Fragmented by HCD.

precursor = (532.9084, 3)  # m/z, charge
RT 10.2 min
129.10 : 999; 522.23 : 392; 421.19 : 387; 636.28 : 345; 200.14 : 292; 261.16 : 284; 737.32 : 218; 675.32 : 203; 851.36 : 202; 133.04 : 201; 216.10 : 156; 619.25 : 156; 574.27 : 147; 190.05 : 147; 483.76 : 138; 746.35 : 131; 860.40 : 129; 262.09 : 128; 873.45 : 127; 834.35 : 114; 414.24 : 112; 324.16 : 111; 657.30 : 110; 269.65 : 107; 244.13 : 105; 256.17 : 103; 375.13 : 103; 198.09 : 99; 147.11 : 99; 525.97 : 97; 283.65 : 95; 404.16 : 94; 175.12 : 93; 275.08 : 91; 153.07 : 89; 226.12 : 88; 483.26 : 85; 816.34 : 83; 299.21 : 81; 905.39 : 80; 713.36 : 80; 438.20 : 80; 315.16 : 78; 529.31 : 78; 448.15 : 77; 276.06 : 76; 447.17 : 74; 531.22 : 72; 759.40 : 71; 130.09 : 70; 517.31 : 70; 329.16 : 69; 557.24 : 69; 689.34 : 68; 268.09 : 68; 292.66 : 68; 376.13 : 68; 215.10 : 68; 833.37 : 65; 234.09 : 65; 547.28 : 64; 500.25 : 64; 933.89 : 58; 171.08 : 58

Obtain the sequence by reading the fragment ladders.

The precursor, m/z 532.9084 with charge state 3+, has neutral mass 1595.703 Da.

y series, read from the C-terminus, starting from water plus a proton (19.018):
y1 147.11: +128.09 = K
y2 261.16: +114.05 = N
y3 421.19: +160.03 = C(+57.02)
y4 522.23: +101.04 = T
y5 636.28: +114.05 = N
y6 737.32: +101.04 = T
y7 851.36: +114.04 = N
Gap between the last y ion and the whole peptide (MH+): 745.35 = a gap, left open

Series: b; read from: N-terminus; start: a proton (1.007):
b2 200.14: +199.13 = a mass that would fit A + K
b3 299.21: +99.07 = V
b4 414.24: +115.03 = D
b5 574.27: +160.03 = C(+57.02)
b6 675.32: +101.05 = T
b7 746.35: +71.03 = A
b8 860.40: +114.05 = N

Sequence with mass gaps: (199.13 Da)VDC[+57.0215]TANTNTC[+57.0215]NK.

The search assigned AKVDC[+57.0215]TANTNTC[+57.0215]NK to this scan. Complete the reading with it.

AK weighs 199.132, for the gap of 199.13.
Total: 1595.703 Da calculated, 1595.703 Da from the precursor.

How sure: 0.99
Identified fragments:
- y1, 147.11
- y2, 261.16
- y3, 421.19
- y4, 522.23
- y5, 636.28
- y6, 737.32
- y7, 851.36
- b2, 200.14
- b3, 299.21
- b4, 414.24
- b5, 574.27
- b6, 675.32
- b7, 746.35
- b8, 860.40
- y1-H2O, 129.10
- y1-NH3, 130.09
- y2-NH3, 244.13
- y3-NH3, 404.16
- y5-NH3, 619.25
- y7-H2O, 833.37
- y7-NH3, 834.35
- y8-NH3, 905.39
- b5-NH3, 557.24
- b6-H2O, 657.30
- b6-H2O²⁺, 329.16
- int NT-H2O, 198.09
- int VD, 215.10
- int NT, 216.10
- int C[+57.0215]T-CO, 234.09
- int C[+57.0215]T, 262.09
- int C[+57.0215]N, 275.08
- int DC[+57.0215], 276.06
- int VDC[+57.0215], 375.13
- int NTC[+57.0215], 376.13
- int C[+57.0215]TAN, 447.17
- int DC[+57.0215]TA, 448.15
- C(cam) immonium, 133.04